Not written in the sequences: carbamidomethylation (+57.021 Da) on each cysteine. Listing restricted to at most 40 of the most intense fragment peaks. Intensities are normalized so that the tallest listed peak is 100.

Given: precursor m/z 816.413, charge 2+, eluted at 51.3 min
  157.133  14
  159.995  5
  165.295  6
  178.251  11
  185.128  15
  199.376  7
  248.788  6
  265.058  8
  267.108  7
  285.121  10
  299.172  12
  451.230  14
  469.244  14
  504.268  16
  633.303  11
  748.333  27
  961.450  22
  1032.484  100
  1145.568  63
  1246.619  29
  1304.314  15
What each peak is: y4+ = 504.268, y5+ +E = 633.303, y6+ +D = 748.333, y8+ +NV = 961.450, y9+ +A = 1032.484, y10+ +I = 1145.568, y11+ +T = 1246.619, b2+ +AL = 185.128, b3+ +N = 299.172, b5-H2O+ = 469.244, a2+ = 157.133
Possible peptides:
1) ALNSTIANVDEDIEK [secure, 99%]
PTMs: none | Formula: C68H114N18O28 | Backbone bonds with an ion: 9 of 14 | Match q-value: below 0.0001 | Precursor neutral mass: 1630.811 Da | Stretches of unproven order: A1-L2, N8-V9, D12-K15

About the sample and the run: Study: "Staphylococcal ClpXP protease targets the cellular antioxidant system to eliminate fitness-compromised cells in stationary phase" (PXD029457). This sample is of Staphylococcus aureus origin. Proteolytic enzyme: trypsin. Tandem mass spectra were obtained on Orbitrap Fusion Lumos.